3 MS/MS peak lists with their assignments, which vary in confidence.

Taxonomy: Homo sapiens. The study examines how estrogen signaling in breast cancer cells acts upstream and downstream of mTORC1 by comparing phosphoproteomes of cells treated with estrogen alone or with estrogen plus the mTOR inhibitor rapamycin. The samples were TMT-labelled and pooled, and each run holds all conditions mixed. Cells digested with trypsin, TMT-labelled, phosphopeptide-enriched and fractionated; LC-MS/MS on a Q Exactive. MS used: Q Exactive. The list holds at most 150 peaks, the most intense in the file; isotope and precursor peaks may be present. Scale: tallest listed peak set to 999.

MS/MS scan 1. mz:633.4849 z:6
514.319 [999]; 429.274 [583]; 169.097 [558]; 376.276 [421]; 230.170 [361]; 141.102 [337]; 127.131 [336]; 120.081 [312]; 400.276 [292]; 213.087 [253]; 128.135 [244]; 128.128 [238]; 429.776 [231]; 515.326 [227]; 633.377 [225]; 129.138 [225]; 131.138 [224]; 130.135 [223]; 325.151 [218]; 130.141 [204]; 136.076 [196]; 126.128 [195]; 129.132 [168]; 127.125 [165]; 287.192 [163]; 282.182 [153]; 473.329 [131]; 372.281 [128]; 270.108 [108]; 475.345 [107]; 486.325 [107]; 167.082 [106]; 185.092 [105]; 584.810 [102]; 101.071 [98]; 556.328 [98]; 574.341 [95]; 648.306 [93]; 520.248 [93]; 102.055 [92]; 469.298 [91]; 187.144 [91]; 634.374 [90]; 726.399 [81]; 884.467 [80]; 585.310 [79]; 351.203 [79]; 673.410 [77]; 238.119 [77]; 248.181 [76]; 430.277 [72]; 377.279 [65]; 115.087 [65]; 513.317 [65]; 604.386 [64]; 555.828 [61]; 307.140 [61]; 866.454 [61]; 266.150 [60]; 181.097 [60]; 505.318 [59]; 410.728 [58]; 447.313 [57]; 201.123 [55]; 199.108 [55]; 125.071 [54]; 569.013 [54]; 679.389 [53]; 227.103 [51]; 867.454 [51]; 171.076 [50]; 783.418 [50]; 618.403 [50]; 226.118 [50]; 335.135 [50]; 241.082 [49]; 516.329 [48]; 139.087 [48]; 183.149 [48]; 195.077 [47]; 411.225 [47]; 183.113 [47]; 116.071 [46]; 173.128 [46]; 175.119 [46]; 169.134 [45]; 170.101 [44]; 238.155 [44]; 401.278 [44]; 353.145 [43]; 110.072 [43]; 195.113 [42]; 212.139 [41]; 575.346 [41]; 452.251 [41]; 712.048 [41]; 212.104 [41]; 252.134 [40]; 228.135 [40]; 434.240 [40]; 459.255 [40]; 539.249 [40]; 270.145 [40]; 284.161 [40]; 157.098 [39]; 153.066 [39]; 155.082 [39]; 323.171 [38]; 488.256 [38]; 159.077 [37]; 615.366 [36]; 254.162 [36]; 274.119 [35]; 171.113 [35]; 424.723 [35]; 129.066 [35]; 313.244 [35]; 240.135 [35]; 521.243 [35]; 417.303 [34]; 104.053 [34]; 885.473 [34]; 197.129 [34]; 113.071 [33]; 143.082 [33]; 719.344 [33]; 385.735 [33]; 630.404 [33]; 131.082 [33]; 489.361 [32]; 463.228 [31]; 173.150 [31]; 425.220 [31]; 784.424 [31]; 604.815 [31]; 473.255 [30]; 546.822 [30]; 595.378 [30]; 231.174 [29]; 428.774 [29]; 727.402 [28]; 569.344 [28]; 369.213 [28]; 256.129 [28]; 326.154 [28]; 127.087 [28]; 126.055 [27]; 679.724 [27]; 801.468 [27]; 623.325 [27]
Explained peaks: no assignments
Proposed peptides: unidentified
Precursor neutral mass: 3794.866 Da

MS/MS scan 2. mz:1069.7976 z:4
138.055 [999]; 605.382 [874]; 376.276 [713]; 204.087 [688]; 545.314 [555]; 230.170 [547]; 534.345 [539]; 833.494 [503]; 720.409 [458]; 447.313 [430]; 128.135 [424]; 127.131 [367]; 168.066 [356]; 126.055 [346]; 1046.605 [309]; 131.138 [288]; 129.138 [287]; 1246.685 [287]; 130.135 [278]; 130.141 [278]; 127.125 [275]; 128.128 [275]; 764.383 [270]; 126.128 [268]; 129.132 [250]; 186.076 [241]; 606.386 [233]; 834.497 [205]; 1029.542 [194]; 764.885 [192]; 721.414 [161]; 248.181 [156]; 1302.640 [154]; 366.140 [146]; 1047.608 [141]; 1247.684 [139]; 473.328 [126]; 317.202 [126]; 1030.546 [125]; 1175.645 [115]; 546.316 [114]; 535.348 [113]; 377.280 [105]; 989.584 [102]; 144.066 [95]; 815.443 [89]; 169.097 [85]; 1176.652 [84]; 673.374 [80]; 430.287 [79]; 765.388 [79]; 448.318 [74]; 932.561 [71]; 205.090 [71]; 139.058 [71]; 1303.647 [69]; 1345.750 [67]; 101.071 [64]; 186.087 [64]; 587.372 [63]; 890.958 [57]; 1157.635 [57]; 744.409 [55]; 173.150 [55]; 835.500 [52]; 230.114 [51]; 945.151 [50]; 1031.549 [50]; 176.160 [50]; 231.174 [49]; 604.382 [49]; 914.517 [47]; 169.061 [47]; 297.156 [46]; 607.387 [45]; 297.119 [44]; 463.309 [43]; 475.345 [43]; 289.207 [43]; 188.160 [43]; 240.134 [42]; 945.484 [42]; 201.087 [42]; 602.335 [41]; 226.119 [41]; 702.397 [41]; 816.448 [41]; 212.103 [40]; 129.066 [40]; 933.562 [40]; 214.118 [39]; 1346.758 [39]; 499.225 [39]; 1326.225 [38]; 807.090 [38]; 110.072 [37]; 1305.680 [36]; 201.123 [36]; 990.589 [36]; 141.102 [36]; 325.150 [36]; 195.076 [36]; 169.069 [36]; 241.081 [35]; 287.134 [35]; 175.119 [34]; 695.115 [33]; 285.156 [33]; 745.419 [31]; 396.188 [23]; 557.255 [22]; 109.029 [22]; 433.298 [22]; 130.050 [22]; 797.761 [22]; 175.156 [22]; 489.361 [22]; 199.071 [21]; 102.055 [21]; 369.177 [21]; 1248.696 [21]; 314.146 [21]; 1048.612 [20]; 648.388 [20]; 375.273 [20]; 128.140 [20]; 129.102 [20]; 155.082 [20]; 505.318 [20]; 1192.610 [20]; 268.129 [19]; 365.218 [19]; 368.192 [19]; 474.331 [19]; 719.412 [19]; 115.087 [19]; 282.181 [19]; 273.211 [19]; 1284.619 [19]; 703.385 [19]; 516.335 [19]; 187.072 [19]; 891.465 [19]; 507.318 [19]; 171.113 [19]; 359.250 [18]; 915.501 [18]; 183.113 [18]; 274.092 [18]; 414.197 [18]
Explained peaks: no assignments
Proposed peptides: unknown
Precursor neutral mass: 4275.161 Da

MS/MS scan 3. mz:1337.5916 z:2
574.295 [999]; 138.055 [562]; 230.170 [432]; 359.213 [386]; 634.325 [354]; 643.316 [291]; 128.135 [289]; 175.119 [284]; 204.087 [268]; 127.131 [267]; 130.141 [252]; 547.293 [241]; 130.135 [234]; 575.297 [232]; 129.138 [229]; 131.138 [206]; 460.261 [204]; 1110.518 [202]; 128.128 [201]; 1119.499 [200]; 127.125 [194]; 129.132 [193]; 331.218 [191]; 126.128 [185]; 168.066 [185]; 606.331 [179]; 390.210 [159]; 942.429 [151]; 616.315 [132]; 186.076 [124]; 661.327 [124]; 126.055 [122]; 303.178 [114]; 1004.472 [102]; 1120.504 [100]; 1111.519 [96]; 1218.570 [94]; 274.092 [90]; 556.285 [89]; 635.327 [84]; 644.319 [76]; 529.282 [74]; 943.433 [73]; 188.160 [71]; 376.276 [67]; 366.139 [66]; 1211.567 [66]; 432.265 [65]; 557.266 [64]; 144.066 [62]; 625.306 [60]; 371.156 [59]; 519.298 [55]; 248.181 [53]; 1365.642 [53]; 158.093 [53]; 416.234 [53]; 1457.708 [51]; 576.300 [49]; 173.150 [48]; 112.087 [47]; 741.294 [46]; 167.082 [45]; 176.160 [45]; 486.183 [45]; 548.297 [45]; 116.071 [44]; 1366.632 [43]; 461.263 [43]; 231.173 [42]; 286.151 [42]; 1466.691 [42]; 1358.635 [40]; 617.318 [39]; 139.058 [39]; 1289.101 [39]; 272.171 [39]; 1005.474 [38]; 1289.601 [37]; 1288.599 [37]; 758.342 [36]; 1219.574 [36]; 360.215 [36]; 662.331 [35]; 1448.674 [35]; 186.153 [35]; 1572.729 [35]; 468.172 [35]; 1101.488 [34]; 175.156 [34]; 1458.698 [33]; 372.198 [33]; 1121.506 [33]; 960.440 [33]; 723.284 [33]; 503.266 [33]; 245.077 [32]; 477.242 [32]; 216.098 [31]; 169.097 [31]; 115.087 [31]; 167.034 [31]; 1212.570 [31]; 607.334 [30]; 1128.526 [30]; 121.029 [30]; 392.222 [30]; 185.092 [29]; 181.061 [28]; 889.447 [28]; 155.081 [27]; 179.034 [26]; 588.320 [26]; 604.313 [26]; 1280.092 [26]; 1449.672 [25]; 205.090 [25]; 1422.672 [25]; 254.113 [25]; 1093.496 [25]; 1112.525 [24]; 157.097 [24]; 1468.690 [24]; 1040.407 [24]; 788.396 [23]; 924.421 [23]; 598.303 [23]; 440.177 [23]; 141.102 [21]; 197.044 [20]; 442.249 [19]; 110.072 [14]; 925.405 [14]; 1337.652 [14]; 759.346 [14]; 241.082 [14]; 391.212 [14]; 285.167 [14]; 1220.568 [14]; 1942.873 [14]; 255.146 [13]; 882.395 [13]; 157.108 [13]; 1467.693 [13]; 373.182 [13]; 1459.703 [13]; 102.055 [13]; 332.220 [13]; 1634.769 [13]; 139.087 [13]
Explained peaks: 175.119 -> y(1) +R; 303.178 -> y(2) +Q; 390.210 -> y(3) +S; 477.242 -> y(4) +S; 574.295 -> y(5) +P; 741.294 -> y(6) +S(+79.97); 1040.407 -> y(9) +PSD; 359.213 -> b(1) +(+229.16)-E; 460.261 -> b(2) +T; 547.293 -> b(3) +S; 634.325 -> b(4) +S; 788.396 -> b(6) +PG; 889.447 -> b(7) +T; 1004.472 -> b(8) +D; 1119.499 -> b(9) +D; 1218.570 -> b(10) +V; 1365.642 -> b(11) +F; 1466.691 -> b(12) +T; 1634.769 -> b(14) +PA; 157.108 -> y(1)-H2O; 158.093 -> y(1)-NH3; 285.167 -> y(2)-H2O; 286.151 -> y(2)-NH3; 372.198 -> y(3)-H2O; 373.182 -> y(3)-NH3; 556.285 -> y(5)-H2O; 557.266 -> y(5)-NH3; 643.316 -> y(6)-H3PO4; 723.284 -> y(6)-H2O; 758.342 -> y(7)-H3PO4; 942.429 -> y(9)-H3PO4; 1110.518 -> y(11)-H3PO4; 1211.567 -> y(12)-H3PO4; 1358.635 -> y(13)-H3PO4; 1457.708 -> y(14)-H3PO4; 1572.729 -> y(15)-H3PO4; 1942.873 -> y(19)-H3PO4; 442.249 -> b(2)-H2O; 529.282 -> b(3)-H2O; 616.315 -> b(4)-H2O; 1101.488 -> b(9)-H2O; 1448.674 -> b(12)-H2O; 331.218 -> a(1); 432.265 -> a(2); 519.298 -> a(3); 606.331 -> a(4); 1337.652 -> a(11); 1288.599 -> precursor-H3PO4^2+; 141.102 -> PA-CO internal; 155.081 -> PG internal; 157.097 -> SP-CO internal; 167.082 -> SP-H2O internal; 169.097 -> PA internal; 185.092 -> SP internal; 216.098 -> SQ internal; 371.156 -> PGTD internal; 486.183 -> PGTDD internal; 102.055 -> immonium E; 112.087 -> immonium R-NH3; 230.170 -> cleaved tag; 126.128 -> reporter ion; 127.125 -> reporter ion; 127.131 -> reporter ion; 128.128 -> reporter ion; 128.135 -> reporter ion; 129.132 -> reporter ion; 129.138 -> reporter ion; 130.135 -> reporter ion; 130.141 -> reporter ion; 131.138 -> reporter ion; 231.173 -> cleaved tag 13C; 332.220 -> a(1) 13C; 360.215 -> b(1) 13C; 391.212 -> y(3) 13C; 461.263 -> b(2) 13C; 548.297 -> b(3) 13C; 575.297 -> y(5) 13C; 576.300 -> y(5) 13C2; 607.334 -> a(4) 13C; 617.318 -> b(4)-H2O 13C; 635.327 -> b(4) 13C; 644.319 -> y(6)-H3PO4 13C; 759.346 -> y(7)-H3PO4 13C; 943.433 -> y(9)-H3PO4 13C; 1005.474 -> b(8) 13C; 1111.519 -> y(11)-H3PO4 13C; 1112.525 -> y(11)-H3PO4 13C2; 1120.504 -> b(9) 13C; 1121.506 -> b(9) 13C2; 1212.570 -> y(12)-H3PO4 13C; 1219.574 -> b(10) 13C; 1220.568 -> b(10) 13C2; 1289.101 -> precursor-H3PO4^2+ 13C; 1289.601 -> precursor-H3PO4^2+ 13C2; 1366.632 -> b(11) 13C; 1449.672 -> b(12)-H2O 13C; 1458.698 -> y(14)-H3PO4 13C; 1459.703 -> y(14)-H3PO4 13C2; 1467.693 -> b(12) 13C; 1468.690 -> b(12) 13C2
Proposed peptides:
* (+229.16)-ETSSPGTDDVFTPAPSDS(+79.97)PSSQR: confident
Modified residues: a TMT 6/10/11-plex tag on the N-terminus and phosphorylation on S18
Mass error: +1.5 ppm
Precursor neutral mass: 2673.169 Da